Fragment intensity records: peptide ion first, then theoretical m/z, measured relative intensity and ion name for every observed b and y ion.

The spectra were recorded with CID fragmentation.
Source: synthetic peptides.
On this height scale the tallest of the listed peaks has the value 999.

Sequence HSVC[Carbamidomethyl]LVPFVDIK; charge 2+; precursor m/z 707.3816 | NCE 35
225.098 228 b2
260.197 314 y2
324.167 86 b3
375.224 143 y3
474.292 57 y4
484.197 57 b4
545.802 57 y9^2+
597.281 200 b5
621.361 29 y5
696.350 657 b6
718.413 999 y6
817.482 342 y7
930.566 228 y8
940.471 86 b8
1039.539 171 b9
1090.597 571 y9
1154.566 799 b10
1189.665 799 y10
1267.650 200 b11
1276.697 371 y11

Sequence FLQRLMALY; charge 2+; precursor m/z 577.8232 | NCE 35
182.081 160 y1
261.160 40 b2
295.165 240 y2
366.202 170 y3
389.218 30 b3
430.744 320 b7^2+
447.747 20 y7^2+
487.286 999 b8^2+
497.243 60 y4
545.319 50 b4
610.327 20 y5
658.404 110 b5
766.428 60 y6
789.444 519 b6
860.481 579 b7
894.487 160 y7
973.565 539 b8

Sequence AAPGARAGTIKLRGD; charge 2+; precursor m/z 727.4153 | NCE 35
460.251 55 y4
524.294 166 b6
543.823 55 y10^2+
554.335 166 b12^2+
588.346 111 y5
595.331 55 b7
632.386 999 b13^2+
652.353 111 b8
656.378 555 y13^2+
660.897 500 b14^2+
691.897 111 y14^2+
701.430 111 y6
859.500 166 y8
866.484 111 b10
930.537 333 y9
994.579 166 b11
1107.663 55 b12

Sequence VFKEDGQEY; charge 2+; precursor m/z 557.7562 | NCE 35
182.081 220 y1
247.144 350 b2
311.124 100 y2
375.239 50 b3
402.698 30 b7^2+
439.182 20 y3
467.219 509 b8^2+
496.204 70 y4
504.282 100 b4
508.222 80 y8^2+
611.231 50 y5
619.309 220 b5
676.330 50 b6
740.273 140 y6
804.389 390 b7
868.368 999 y7
933.431 549 b8
1015.437 150 y8